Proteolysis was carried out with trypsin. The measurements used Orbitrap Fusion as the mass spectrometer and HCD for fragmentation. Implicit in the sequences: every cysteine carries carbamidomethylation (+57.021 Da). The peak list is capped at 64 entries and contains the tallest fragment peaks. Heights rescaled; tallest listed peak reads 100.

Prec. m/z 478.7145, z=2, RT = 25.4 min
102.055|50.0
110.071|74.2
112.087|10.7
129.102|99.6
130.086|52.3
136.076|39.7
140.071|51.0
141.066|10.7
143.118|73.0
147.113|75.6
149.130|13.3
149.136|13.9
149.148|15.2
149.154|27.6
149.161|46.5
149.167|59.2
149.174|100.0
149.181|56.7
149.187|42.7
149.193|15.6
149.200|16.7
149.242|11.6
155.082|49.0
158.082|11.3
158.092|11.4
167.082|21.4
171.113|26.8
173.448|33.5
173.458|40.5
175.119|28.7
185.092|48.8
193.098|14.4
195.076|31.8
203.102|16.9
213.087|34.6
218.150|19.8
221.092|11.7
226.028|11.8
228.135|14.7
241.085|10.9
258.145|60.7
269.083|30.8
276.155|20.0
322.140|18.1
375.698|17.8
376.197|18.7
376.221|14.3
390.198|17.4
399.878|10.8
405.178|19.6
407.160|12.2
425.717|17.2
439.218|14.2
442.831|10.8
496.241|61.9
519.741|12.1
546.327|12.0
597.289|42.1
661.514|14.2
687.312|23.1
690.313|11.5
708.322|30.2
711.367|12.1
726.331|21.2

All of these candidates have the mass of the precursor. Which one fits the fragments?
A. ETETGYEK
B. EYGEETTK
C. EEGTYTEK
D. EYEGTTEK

ETETGYEK (A).

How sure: almost certain, 99%
Fragment annotation: 102.06 is a1, 129.10 is y1-H2O, 130.09 is y1-NH3, 136.08 is immonium Y, 147.11 is y1, 203.10 is a2, 213.09 is b2-H2O, 258.15 is y2-H2O, 276.16 is y2, 322.14 is internal TGY, 439.22 is y3, 496.24 is y4, 597.29 is y5, 708.32 is y6-H2O, 726.33 is y6